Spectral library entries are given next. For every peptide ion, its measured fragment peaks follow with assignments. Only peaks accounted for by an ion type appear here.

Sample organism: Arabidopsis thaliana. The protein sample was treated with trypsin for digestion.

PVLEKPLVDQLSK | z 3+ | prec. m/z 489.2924
147.113 / 11 y1
169.133 / 90 a2
183.149 / 8 PL-28 internal
185.164 / 10 VL-28 internal
197.128 / 40 b2
211.144 / 6 PL internal
213.159 / 11 VL internal
215.139 / 6 LE-28 internal
216.134 / 5 y2-18
234.144 / 19 y2
240.134 / 28 EK-18 internal
243.134 / 9 LE internal
244.093 / 6 DQ internal
258.144 / 6 EK internal
310.212 / 12 b3
343.161 / 5 VDQ internal
347.228 / 7 y3
371.229 / 5 LEK internal
425.238 / 4 PLVD internal
439.255 / 8 b4
450.263 / 20 y8^2
458.261 / 6 y4-17
475.287 / 13 y4
505.305 / 5 y9-18^2
514.310 / 25 y9^2
567.346 / 6 b5
569.824 / 5 y10-18^2
578.831 / 6 y10^2
590.312 / 25 y5
635.373 / 46 y11^2
666.382 / 7 PLVDQL internal
684.907 / 37 y12^2
689.381 / 29 y6
802.463 / 16 y7
881.506 / 4 y8-18
899.516 / 100 y8
1027.609 / 8 y9
1156.649 / 5 y10
P(correct): 99%

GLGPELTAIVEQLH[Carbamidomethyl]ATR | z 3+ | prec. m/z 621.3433
155.081 / 35 GP internal
171.112 / 32 b2
175.118 / 23 y1
227.101 / 28 PE internal
276.165 / 18 y2
284.123 / 48 GPE internal
340.188 / 19 PEL internal
347.203 / 21 y3
397.207 / 17 LGPE internal
505.772 / 41 y8^2
541.284 / 42 y4
545.632 / 47 y14^3
545.968 / 81 y14^3 iso1
562.313 / 36 y9^2
564.637 / 24 y15^3
597.832 / 66 y10^2
615.336 / 31 prec-18^3
615.672 / 63 prec-17^3
648.356 / 100 y11^2
654.361 / 24 y5
704.896 / 47 y12^2
760.413 / 25 y13-18^2
769.416 / 23 y13^2
782.424 / 31 y6
817.938 / 16 y14^2
846.454 / 44 y15^2
846.952 / 55 y15^2 iso1
911.466 / 55 y7
1010.532 / 50 y8
1123.627 / 24 y9
1194.652 / 18 y10
P(correct): 90%

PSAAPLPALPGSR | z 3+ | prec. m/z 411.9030
169.096 / 19 AP internal
175.118 / 6 y1
183.149 / 4 PL-28 internal
185.091 / 3 b2
208.616 / 21 y4^2
211.144 / 3 PL internal
238.118 / 6 b3-18
242.115 / 3 PGS internal
256.129 / 16 b3
282.180 / 5 APL internal
299.171 / 7 a4
319.173 / 10 y3
327.166 / 35 b4
349.203 / 8 y7^2
379.232 / 5 APLP internal
396.226 / 5 a5
398.214 / 3 y4-18
399.197 / 15 y4-17
416.224 / 100 y4
424.218 / 21 b5
509.307 / 11 a6
512.284 / 3 y5-17
529.308 / 16 y5
537.302 / 38 b6
600.345 / 20 y6
697.398 / 26 y7
705.391 / 10 b8
P(correct): 99%

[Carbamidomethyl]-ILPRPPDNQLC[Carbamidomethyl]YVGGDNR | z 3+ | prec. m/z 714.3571
175.118 / 9 y1
254.160 / 8 PR internal
256.202 / 57 a2
284.196 / 11 b2
289.161 / 21 y2
518.232 / 16 y5
563.292 / 6 PRPPD internal
617.301 / 10 y6
780.362 / 10 y7
802.858 / 8 y14^2
920.924 / 10 y16-17^2
929.436 / 100 y16^2
940.393 / 17 y8
985.980 / 6 y17^2
986.479 / 8 y17^2 iso1
1053.479 / 6 y9
1088.574 / 5 b9
1295.574 / 4 y11
1604.698 / 3 y14
1605.709 / 4 y14 iso1
P(correct): 85%